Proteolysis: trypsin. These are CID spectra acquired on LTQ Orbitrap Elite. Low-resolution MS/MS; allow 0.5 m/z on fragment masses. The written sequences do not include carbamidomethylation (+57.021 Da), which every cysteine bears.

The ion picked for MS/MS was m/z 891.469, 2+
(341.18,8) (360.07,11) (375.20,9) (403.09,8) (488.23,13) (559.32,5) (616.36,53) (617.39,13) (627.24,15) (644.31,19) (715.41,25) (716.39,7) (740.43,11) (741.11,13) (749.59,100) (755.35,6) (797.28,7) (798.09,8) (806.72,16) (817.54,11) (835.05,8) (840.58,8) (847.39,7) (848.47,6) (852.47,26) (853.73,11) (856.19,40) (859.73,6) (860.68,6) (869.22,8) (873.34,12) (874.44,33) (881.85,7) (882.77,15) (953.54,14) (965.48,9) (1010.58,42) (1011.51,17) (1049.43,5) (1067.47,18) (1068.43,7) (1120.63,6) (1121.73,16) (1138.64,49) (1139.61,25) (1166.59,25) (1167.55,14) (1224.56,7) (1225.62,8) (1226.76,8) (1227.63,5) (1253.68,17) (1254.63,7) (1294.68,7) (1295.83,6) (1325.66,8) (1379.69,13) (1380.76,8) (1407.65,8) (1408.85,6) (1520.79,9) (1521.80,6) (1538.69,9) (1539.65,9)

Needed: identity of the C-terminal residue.
R, arginine.

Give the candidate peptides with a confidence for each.
1. LGNPFDQGTHVGAIISR: 99%

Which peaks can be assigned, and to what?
[(749.59, "y_14(2+)"), (616.36, "y_6"), (1138.64, "y_11"), (1010.58, "y_10"), (852.47, "y_8"), (715.41, "y_7"), (1139.61, "y_11 isotope"), (1166.59, "b_11"), (644.31, "b_6"), (1067.47, "b_10"), (1011.51, "y_10 isotope"), (1253.68, "y_12"), (806.72, "y_15(2+)"), (627.24, "b_6-NH3"), (882.77, "precursor-H2O(2+)"), (1167.55, "b_11 isotope"), (953.54, "y_9"), (617.39, "y_6 isotope"), (488.23, "y_4"), (1379.69, "a_14"), (740.43, "y_14-H2O(2+)"), (375.20, "y_3"), (1520.79, "b_15"), (835.05, "y_16(2+)"), (1407.65, "b_14"), (1294.68, "b_13"), (1068.43, "b_10 isotope"), (1254.63, "y_12 isotope"), (716.39, "y_7 isotope"), (755.35, "b_7-NH3"), (1295.83, "b_13 isotope"), (1120.63, "y_11-H2O"), (1521.80, "b_15 isotope"), (1408.85, "b_14 isotope"), (1049.43, "b_10-H2O"), (559.32, "y_5")]

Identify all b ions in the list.
b6, b10, b11, b13, b14 and b15.

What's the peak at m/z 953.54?
The signal at m/z 953.54 is annotated y_9: the last 9 residues (THVGAIISR), charge 1+.

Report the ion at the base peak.
m/z 749.59 is labelled y_14(2+), which refers to the last 14 residues (PFDQGTHVGAIISR), charge 2+.